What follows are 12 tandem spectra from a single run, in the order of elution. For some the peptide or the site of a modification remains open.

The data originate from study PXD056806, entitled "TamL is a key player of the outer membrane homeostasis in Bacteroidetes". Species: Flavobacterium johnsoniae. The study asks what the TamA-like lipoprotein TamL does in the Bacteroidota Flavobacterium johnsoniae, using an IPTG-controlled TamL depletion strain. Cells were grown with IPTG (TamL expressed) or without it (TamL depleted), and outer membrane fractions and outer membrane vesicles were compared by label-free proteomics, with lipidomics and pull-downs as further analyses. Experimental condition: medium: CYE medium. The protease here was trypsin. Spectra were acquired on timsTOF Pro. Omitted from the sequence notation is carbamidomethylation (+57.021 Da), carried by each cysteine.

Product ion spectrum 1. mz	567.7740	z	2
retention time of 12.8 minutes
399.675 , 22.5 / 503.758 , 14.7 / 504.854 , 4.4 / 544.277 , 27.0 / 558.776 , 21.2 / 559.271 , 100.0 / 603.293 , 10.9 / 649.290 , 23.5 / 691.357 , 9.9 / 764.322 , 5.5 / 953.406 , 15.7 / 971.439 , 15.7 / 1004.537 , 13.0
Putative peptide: EIKDSNWDK
ID confidence: 80%
Alternatives: anything else 20%
Fragment assignments:
  649.290 y5
  764.322 y6
  558.776 p-H2O++
  559.271 p-NH3++

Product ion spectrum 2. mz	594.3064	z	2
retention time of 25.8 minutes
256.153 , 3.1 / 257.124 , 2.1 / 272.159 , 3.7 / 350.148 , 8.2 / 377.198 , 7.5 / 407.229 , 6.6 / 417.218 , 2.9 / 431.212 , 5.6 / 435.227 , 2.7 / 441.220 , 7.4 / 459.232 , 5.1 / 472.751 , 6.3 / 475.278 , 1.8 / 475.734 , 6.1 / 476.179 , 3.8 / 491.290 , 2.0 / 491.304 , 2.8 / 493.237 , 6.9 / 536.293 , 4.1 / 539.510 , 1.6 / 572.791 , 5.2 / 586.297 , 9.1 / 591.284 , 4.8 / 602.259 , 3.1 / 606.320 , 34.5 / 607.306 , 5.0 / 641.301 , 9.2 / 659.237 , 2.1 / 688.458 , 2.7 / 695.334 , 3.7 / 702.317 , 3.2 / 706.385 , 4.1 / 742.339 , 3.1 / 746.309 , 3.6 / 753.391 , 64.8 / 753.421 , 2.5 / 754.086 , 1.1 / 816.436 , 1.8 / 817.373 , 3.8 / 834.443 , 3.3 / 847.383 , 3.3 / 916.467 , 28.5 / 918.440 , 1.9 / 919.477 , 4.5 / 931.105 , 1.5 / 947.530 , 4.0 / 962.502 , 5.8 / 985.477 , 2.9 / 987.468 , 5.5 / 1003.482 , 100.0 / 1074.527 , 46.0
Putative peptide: none found

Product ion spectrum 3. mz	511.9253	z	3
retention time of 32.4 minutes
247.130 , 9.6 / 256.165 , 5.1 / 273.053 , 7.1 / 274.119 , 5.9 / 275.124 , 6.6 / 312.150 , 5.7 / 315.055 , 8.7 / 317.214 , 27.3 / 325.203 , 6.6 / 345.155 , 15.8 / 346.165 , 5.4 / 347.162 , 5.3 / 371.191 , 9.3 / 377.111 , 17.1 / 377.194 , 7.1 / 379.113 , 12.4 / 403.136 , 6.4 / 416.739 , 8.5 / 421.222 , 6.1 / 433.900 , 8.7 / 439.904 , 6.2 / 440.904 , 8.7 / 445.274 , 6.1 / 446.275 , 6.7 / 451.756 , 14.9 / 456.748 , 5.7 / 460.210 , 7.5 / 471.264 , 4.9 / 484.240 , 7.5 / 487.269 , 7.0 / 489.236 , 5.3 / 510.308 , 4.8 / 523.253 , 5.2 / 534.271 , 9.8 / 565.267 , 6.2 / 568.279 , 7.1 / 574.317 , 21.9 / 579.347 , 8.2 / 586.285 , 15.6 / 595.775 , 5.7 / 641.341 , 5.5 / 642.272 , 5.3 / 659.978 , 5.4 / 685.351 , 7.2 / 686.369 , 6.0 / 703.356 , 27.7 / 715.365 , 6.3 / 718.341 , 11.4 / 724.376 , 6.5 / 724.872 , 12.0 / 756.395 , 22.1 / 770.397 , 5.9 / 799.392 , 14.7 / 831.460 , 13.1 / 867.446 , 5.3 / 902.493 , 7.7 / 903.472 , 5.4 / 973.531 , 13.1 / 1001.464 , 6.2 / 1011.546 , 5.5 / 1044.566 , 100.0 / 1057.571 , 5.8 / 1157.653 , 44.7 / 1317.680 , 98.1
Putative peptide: no peptide assigned

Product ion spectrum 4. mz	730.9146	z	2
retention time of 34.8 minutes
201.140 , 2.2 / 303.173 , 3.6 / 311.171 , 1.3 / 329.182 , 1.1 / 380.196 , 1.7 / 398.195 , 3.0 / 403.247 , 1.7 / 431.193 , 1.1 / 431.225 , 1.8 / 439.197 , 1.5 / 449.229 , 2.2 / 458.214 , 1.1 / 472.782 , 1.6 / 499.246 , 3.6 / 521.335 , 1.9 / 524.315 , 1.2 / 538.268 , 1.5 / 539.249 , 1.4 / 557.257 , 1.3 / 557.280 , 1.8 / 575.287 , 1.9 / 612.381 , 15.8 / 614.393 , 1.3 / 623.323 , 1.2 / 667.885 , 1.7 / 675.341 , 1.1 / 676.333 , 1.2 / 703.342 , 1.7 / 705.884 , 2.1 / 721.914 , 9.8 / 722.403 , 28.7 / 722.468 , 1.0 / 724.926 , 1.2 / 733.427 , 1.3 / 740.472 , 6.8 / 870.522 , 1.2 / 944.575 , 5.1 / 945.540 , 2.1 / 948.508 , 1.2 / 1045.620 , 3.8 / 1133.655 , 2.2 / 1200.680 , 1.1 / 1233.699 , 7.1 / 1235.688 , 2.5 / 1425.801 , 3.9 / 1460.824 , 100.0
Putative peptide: unidentified

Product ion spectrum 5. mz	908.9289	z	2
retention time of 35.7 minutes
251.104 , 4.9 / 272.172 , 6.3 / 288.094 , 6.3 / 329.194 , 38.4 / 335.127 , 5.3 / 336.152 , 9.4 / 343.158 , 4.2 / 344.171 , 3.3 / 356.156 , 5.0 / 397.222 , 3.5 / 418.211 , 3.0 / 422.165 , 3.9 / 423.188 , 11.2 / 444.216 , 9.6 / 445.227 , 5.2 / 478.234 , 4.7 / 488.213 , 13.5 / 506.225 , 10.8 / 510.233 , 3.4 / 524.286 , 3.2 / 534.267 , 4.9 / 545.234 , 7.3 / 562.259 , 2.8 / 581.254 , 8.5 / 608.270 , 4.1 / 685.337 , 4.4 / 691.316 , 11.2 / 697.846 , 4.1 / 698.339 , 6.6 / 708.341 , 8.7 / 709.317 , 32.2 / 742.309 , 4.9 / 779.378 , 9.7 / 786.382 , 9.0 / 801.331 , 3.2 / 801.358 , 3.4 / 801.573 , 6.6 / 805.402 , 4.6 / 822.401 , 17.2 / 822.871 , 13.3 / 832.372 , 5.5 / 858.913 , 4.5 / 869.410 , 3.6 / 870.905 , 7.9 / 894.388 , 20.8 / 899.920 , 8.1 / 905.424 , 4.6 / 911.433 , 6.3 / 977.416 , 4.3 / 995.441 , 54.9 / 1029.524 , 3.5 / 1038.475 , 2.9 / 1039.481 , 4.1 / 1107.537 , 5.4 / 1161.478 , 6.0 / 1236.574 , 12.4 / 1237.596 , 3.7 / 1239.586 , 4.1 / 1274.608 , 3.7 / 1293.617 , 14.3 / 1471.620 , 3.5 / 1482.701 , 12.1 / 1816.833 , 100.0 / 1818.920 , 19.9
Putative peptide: no peptide assigned

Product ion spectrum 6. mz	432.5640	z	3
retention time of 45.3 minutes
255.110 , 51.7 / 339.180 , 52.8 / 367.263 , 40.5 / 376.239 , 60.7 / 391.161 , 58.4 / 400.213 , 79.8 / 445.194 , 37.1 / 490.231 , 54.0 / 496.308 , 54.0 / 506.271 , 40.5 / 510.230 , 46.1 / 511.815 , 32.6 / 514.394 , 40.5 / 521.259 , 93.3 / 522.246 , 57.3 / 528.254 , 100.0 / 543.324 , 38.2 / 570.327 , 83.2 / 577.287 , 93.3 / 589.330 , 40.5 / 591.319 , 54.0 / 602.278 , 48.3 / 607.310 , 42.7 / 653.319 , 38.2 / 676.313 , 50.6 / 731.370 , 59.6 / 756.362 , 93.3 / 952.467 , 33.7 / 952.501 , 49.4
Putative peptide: no confident match

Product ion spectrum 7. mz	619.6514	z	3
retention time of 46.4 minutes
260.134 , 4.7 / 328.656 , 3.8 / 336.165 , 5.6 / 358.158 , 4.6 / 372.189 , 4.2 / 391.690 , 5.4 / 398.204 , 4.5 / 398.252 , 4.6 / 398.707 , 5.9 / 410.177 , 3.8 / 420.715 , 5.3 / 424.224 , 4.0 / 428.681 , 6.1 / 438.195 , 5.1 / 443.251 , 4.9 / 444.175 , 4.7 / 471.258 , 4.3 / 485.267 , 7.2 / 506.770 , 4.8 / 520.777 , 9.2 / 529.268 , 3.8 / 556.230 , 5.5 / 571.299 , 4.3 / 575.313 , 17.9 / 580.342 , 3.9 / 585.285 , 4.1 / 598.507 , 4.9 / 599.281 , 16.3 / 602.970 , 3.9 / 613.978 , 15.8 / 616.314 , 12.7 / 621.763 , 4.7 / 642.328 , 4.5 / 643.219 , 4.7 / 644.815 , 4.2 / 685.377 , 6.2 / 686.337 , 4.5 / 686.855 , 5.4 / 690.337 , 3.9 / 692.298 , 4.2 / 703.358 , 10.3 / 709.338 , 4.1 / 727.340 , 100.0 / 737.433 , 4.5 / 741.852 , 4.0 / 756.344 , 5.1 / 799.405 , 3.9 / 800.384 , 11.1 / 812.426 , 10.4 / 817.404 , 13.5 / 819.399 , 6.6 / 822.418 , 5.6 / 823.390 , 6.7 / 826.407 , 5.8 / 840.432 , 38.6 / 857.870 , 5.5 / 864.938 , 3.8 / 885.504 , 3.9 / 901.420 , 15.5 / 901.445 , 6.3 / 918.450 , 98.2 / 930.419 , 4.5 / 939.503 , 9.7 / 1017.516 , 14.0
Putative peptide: not identified

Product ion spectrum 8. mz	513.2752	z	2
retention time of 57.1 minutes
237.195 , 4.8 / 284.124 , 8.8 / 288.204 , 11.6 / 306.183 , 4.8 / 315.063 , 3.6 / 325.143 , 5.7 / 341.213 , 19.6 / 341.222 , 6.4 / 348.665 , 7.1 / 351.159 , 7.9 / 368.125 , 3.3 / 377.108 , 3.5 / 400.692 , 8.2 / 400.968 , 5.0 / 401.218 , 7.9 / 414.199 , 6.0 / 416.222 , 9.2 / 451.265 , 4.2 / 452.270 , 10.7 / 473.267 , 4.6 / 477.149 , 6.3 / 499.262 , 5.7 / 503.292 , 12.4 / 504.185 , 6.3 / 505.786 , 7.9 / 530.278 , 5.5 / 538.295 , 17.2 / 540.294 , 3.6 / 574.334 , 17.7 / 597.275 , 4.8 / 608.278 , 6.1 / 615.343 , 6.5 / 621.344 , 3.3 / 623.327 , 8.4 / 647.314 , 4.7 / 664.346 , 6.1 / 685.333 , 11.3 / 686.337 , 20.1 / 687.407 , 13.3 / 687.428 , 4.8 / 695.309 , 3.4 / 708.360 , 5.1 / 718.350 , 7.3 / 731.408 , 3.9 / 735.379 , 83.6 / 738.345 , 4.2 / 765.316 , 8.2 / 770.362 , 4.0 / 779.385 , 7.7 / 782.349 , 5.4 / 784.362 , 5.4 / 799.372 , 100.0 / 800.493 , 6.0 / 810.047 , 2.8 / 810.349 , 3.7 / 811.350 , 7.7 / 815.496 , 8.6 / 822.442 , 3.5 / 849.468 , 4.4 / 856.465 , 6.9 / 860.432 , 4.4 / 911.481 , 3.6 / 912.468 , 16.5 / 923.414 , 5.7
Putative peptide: no reliable match

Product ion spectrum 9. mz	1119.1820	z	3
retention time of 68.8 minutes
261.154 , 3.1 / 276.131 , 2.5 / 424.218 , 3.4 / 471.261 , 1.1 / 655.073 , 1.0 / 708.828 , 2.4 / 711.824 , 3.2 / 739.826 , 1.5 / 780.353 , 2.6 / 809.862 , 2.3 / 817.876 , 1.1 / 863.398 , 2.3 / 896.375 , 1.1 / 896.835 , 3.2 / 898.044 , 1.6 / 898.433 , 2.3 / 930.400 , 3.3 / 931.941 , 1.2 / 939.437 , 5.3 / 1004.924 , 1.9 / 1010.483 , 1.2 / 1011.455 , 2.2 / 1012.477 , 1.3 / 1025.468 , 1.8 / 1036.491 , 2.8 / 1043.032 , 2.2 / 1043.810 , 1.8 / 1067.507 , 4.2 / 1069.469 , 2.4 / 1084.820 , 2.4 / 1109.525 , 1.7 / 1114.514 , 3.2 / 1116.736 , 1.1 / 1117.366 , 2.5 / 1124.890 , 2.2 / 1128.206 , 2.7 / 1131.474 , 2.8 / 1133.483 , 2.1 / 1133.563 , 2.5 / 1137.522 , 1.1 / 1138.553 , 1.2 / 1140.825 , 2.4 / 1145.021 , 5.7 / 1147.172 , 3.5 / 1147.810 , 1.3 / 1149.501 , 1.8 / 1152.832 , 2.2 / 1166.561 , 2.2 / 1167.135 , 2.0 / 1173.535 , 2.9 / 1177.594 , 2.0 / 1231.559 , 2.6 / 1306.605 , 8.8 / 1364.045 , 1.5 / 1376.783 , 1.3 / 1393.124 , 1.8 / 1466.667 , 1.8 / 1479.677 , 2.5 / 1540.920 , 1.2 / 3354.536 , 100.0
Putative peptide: unknown

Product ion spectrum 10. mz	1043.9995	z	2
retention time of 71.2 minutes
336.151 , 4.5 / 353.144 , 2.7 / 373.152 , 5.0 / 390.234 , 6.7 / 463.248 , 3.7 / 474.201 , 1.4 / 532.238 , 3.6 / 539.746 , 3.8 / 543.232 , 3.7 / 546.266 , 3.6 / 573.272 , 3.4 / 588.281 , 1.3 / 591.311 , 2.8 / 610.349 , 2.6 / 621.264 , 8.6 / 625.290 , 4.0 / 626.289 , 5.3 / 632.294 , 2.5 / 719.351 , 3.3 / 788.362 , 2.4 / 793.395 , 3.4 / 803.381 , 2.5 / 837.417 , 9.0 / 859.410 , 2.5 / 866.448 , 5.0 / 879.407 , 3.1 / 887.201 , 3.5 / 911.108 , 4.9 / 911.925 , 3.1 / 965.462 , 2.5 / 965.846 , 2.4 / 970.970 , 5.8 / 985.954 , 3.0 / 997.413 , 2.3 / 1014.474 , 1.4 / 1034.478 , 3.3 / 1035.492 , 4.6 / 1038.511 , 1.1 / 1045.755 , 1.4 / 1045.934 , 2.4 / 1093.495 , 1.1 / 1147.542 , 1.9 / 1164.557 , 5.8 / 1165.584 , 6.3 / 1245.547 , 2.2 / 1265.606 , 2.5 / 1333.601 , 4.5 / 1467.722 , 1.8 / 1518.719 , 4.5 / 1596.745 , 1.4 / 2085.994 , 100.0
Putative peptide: no confident match

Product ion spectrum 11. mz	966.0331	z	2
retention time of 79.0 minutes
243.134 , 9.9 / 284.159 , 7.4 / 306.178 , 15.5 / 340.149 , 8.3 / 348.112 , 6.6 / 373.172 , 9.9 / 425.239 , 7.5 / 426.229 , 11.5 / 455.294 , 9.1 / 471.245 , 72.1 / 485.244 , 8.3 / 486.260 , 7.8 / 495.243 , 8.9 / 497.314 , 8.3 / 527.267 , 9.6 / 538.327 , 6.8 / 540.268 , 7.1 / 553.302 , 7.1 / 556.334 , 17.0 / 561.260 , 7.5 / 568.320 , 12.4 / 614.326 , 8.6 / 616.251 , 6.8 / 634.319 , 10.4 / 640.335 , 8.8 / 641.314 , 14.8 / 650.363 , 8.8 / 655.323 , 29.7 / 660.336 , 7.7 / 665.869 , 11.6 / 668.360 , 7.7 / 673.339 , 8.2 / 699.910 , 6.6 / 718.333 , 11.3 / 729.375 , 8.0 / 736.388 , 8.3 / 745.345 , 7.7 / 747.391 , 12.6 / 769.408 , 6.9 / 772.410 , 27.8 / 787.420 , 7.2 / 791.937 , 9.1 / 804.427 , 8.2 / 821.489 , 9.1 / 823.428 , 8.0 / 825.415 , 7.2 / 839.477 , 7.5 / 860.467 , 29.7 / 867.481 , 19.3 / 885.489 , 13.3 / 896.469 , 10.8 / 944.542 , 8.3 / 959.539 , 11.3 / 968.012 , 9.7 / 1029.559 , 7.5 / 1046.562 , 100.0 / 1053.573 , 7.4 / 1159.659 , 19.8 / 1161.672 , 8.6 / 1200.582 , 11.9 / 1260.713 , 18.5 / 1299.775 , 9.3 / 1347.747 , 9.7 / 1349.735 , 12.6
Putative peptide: no confident match

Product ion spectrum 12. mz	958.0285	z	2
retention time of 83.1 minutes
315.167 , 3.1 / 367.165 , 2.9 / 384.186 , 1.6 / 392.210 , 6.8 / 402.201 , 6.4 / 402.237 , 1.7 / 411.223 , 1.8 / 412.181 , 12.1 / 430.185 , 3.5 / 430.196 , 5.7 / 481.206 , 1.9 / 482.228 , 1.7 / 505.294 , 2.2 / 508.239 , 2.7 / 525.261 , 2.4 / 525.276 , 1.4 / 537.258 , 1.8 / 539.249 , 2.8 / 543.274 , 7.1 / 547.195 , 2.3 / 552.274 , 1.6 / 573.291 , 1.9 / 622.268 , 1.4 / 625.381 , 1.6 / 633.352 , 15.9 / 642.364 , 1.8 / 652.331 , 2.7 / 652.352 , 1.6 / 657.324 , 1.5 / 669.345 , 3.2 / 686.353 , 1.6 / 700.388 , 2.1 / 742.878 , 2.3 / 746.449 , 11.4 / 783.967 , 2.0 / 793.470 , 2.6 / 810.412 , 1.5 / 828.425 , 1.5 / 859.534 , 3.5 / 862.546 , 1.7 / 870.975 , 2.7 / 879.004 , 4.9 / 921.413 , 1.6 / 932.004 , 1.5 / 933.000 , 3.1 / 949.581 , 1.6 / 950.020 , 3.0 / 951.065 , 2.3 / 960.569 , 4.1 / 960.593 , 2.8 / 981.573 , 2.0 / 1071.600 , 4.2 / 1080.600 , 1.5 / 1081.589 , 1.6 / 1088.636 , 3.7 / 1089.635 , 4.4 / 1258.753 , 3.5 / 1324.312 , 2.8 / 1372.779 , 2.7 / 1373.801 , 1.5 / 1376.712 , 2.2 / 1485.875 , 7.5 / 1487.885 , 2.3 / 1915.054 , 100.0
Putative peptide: no confident match